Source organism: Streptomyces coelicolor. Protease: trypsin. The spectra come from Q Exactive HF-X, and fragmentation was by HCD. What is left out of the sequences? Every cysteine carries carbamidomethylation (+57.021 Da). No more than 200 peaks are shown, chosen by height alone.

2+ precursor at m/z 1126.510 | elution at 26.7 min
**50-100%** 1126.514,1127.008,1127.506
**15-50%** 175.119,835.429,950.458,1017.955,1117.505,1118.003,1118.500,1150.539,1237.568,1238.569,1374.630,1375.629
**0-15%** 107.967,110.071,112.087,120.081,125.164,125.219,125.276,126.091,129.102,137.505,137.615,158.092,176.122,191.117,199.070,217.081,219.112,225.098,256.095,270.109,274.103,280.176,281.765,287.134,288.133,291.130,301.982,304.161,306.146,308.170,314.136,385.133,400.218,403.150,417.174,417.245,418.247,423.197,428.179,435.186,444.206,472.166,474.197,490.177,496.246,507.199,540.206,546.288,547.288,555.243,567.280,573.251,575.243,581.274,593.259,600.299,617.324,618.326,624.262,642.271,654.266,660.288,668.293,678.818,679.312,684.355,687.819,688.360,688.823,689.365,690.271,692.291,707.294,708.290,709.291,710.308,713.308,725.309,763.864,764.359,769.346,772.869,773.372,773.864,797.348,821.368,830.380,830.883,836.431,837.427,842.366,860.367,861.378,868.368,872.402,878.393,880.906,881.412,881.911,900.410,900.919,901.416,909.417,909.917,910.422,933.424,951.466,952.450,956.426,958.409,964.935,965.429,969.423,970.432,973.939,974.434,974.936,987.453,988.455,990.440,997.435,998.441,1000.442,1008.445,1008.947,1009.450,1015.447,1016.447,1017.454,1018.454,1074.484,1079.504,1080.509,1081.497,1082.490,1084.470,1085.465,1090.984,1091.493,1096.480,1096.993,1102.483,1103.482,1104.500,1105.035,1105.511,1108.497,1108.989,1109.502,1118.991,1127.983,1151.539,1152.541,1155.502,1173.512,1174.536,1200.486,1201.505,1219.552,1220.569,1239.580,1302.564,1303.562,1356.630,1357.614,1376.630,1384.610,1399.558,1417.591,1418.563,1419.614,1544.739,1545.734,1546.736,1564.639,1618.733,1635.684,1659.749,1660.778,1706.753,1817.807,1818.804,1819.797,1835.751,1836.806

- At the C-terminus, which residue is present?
  R, that is, arginine.

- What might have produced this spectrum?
    AFSEGTDK(+42.01)HSAEDFAAELER (prob. 99%)

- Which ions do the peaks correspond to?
  - 110.071: H immonium
- 112.087: R-NH3 immonium
- 120.081: F immonium
- 126.091: K(ac)-NH3 immonium
- 158.092: y1-NH3
- 175.119: y1
- 176.122: y1 M+1
- 191.117: a2
- 199.070: internal SE-H2O
- 217.081: internal SE
- 219.112: b2
- 225.098: internal HS
- 256.095: internal SEG-H2O
- 274.103: internal SEG
- 280.176: internal K(+42.01)H-CO
- 287.134: y2-NH3
- 288.133: b3-H2O
- 304.161: y2
- 306.146: b3
- 308.170: internal K(+42.01)H
- 400.218: y3-NH3
- 417.174: b4-H2O
- 417.245: y3
- 418.247: y3 M+1
- 423.197: internal DK(+42.01)H
- 435.186: b4
- 444.206: internal GTDK(+42.01)
- 474.197: b5-H2O
- 546.288: y4
- 547.288: y4 M+1
- 575.243: b6-H2O
- 593.259: b6
- 600.299: y5-NH3
- 617.324: y5
- 618.326: y5 M+1
- 678.818: y12-H2O²⁺
- 679.312: y12-NH3²⁺
- 687.819: y12²⁺
- 688.360: y6
- 689.365: y6 M+1
- 690.271: b7-H2O
- 708.290: b7
- 709.291: b7 M+1
- 763.864: y13-H2O²⁺
- 764.359: y13-NH3²⁺
- 772.869: y13²⁺
- 773.372: y13²⁺ M+1
- 821.368: y14-H2O²⁺
- 830.380: y14²⁺
- 830.883: y14²⁺ M+1
- 835.429: y7
- 836.431: y7 M+1
- 837.427: y7 M+2
- 860.367: b8-H2O
- 872.402: y15-NH3²⁺
- 878.393: b8
- 880.906: y15²⁺
- 881.412: y15²⁺ M+1
- 881.911: y15²⁺ M+2
- 900.410: y16-H2O²⁺
- 900.919: y16-H2O²⁺ M+1
- 901.416: y16-H2O²⁺ M+2
- 909.417: y16²⁺
- 909.917: y16²⁺ M+1
- 910.422: y16²⁺ M+2
- 933.424: y8-NH3
- 950.458: y8
- 951.466: y8 M+1
- 964.935: y17-H2O²⁺
- 965.429: y17-H2O²⁺ M+1
- 973.939: y17²⁺
- 974.434: y17²⁺ M+1
- 974.936: y17²⁺ M+2
- 987.453: a9
- 988.455: a9 M+1
- 997.435: b9-H2O
- 998.441: b9-H2O M+1
- 1008.445: y18-H2O²⁺
- 1008.947: y18-NH3²⁺
- 1009.450: y18-NH3²⁺ M+1
- 1015.447: b9
- 1016.447: b9 M+1
- 1017.454: y18²⁺
- 1017.955: y18²⁺ M+1
- 1018.454: y18²⁺ M+2
- 1074.484: a10
- 1079.504: y9
- 1080.509: y9 M+1
- 1084.470: b10-H2O
- 1085.465: b10-H2O M+1
- 1090.984: y19²⁺
- 1091.493: y19²⁺ M+1
- 1102.483: b10
- 1103.482: b10 M+1
- 1117.505: precursor-H2O²⁺
- 1118.003: precursor-H2O²⁺ M+1
- 1118.500: precursor-H2O²⁺ M+2
- 1118.991: precursor-H2O²⁺ M+3
- 1126.514: precursor²⁺
- 1127.008: precursor²⁺ M+1
- 1127.506: precursor²⁺ M+2
- 1150.539: y10
- 1151.539: y10 M+1
- 1152.541: y10 M+2
- 1155.502: b11-H2O
- 1173.512: b11
- 1219.552: y11-H2O
- 1237.568: y11
- 1238.569: y11 M+1
- 1239.580: y11 M+2
- 1302.564: b12
- 1303.562: b12 M+1
- 1356.630: y12-H2O
- 1357.614: y12-NH3
- 1374.630: y12
- 1375.629: y12 M+1
- 1376.630: y12 M+2
- 1399.558: b13-H2O
- 1417.591: b13
- 1544.739: y13
- 1545.734: y13 M+1
- 1546.736: y13 M+2
- 1564.639: b14
- 1635.684: b15
- 1659.749: y14
- 1706.753: b16
- 1817.807: y16
- 1818.804: y16 M+1
- 1819.797: y16 M+2
- 1835.751: b17

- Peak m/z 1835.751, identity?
  mz=1835.751; ion=b17; description=the first 17 residues (AFSEGTDKHSAEDFAAE), charge 1+

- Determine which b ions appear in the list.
  b2, b3, b4, b6, b7, b8, b9, b10, b11, b12, b13, b14, b15, b16 and b17.

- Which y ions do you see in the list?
  y1, y2, y3, y4, y5, y6, y7, y8, y9, y10, y11, y12, y13, y14, y15, y16, y17, y18 and y19.

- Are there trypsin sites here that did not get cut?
  Count: 0.